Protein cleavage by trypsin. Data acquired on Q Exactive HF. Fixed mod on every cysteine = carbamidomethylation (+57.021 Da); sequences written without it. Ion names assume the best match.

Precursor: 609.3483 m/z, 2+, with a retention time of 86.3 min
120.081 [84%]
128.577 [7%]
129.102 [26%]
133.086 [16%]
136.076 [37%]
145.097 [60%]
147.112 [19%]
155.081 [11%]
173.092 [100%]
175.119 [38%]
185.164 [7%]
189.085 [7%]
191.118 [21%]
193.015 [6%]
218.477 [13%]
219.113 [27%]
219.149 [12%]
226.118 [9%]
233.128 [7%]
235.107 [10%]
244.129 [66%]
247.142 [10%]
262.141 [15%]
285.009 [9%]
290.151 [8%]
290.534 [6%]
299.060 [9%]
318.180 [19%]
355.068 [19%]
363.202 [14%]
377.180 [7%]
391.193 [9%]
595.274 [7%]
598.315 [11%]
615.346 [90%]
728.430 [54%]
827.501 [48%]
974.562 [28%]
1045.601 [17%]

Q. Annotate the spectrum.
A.
175.12,y1 +R
615.35,y5
728.43,y6 +I
827.50,y7 +V
974.56,y8 +F
1045.60,y9 +A
173.09,b2 +TA
244.13,b3 +A
391.19,b4 +F
598.32,y5-NH3
155.08,b2-H2O
226.12,b3-H2O
145.10,a2
363.20,a4
191.12,int. AF-CO
219.11,int. AF
219.15,int. FV-CO
247.14,int. FV
290.15,int. AAF
318.18,int. AFV
120.08,immonium F

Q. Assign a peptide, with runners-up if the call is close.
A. TAAFVIPTLER
Probability correct: 99%